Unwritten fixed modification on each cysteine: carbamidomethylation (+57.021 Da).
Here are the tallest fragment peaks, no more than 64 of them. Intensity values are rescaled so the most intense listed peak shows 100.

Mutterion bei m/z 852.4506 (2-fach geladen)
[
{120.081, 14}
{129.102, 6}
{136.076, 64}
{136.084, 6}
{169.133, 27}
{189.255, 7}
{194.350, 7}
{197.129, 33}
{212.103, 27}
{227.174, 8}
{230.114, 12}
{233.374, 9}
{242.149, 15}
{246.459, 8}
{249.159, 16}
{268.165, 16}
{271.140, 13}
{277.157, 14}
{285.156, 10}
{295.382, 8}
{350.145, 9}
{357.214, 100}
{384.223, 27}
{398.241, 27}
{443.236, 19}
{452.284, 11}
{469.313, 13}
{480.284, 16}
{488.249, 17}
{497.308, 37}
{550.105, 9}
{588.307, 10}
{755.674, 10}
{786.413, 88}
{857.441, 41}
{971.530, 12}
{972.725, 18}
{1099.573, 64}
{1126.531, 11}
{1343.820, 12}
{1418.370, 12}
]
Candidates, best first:
  YLQTVELAPAAETAAR, good, 90%
Chemical formula: C75H122N20O25
Theoretical neutral mass: 1702.8890 Da
Precursor mass error: -1.4 ppm
Explained intensity: 36%
Cleavages seen: 4 of 15
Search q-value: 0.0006
Ions assigned:
136.076	Imm-Y
249.159	a2
277.157	b2
488.249	b4-H2O
588.307	b5-NH3
786.413	y8
857.441	y9
1099.573	y11

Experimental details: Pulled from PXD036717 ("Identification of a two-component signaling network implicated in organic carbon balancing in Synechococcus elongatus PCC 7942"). The sample is from Synechococcus elongatus PCC 7942 = FACHB-805. APEX2 proximity labeling with biotin phenol and H2O2, streptavidin enrichment, SDS-PAGE, in-gel trypsin digestion; nanoLC C18 with Easy-nLC 1000, Q Exactive, top-15 DDA with HCD. The sample: strain: PCC 7942; material: cells; genotype: sucrose export strain (CscB-SPS); extract: streptavidin-enriched biotinylated proteins; comparison: NblS-APEX2 bait versus parent strain without fusion. Proteolytic enzyme: trypsin. The experiment used Q Exactive as its mass spectrometer. Where isotope peaks gave a fragment's charge, it was converted to its singly charged m/z.